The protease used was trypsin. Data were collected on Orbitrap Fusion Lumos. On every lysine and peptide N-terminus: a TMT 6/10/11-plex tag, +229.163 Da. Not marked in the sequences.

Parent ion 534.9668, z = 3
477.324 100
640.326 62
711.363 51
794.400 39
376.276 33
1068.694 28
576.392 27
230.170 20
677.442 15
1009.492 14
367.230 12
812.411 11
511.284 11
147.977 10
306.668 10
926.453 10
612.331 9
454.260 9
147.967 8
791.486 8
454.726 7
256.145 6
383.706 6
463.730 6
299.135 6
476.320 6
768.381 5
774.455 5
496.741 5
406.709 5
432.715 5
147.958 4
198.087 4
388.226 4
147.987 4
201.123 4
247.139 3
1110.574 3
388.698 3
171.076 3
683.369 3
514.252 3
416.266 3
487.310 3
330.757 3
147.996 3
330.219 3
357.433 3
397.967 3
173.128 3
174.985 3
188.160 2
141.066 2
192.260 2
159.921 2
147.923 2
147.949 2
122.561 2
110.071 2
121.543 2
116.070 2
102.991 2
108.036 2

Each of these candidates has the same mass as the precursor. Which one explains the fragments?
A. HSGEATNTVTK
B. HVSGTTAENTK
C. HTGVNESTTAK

Chosen: A (HSGEATNTVTK). Number of matched b and y ions: 16 for A, 3 for B and 2 for C.

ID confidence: 99%
Annotation: 110.071 immonium H, 173.128 internal-TV-28, 201.123 internal-TV, 230.170 whole tag, 247.139 b3-18^2, 256.145 b3^2, 330.219 y4-18^2, 367.230 b1, 376.276 y1, 406.709 b6^2, 454.260 b2, 454.726 b7-18^2, 463.730 b7^2, 477.324 y2, 511.284 b3, 514.252 b8^2, 576.392 y3, 612.331 a4, 640.326 b4, 677.442 y4, 683.369 a5, 711.363 b5, 774.455 y5-17, 791.486 y5, 794.400 b6-18, 812.411 b6, 926.453 b7, 1009.492 b8-18